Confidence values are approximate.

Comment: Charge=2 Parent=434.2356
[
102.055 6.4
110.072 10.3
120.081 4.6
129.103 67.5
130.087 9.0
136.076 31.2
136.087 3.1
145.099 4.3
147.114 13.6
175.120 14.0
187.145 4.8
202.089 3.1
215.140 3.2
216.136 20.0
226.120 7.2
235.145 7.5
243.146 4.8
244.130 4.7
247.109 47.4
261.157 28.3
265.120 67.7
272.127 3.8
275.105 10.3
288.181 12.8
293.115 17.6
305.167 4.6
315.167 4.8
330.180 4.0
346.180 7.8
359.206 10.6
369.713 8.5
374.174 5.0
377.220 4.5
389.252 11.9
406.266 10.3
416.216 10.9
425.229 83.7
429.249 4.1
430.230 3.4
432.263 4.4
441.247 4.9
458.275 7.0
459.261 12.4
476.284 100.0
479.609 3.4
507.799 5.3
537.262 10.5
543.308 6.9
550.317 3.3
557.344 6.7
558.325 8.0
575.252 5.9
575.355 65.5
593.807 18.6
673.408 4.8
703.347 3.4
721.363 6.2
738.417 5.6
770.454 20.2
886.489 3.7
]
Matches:
1) EYVSKNK (firm)
Mods: none; Formula: C38H62N10O13; Share of listed intensity explained: 70%; Protein match: succinate dehydrogenase (DEACI_2530, A0A8S0X5Q6); Taxon: Acididesulfobacillus acetoxydans; Residues whose order the peaks leave open: none
What each peak is:
- a1, 102.06
- y1-H2O, 129.10
- y1-NH3, 130.09
- Y immonium, 136.08
- y1, 147.11
- int. SK, 216.14
- y2-H2O, 243.15
- y2-NH3, 244.13
- y2, 261.16
- a2, 265.12
- b2-H2O, 275.11
- y5(2+), 288.18
- b2, 293.12
- int. SKN, 330.18
- y6(2+), 369.71
- b3-H2O, 374.17
- y3, 389.25
- p-H2O(2+), 425.23
- int. VSKN, 429.25
- y4-H2O, 458.28
- y4-NH3, 459.26
- y4, 476.28
- y5-H2O, 557.34
- y5-NH3, 558.33
- y5, 575.36
- b6-H2O, 703.35
- y6, 738.42

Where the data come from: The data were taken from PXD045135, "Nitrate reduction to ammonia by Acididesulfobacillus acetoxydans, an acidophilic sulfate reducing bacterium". Source organism: Acididesulfobacillus acetoxydans. Sample details: strain: DSM 29876; material: cells; medium: anoxic basal medium with glycerol and yeast extract; time: mid-exponential phase; treatment: nitrate as electron acceptor (20 mM nitrate). Protease: trypsin. Instrument = Orbitrap Exploris 480; fragmentation = HCD.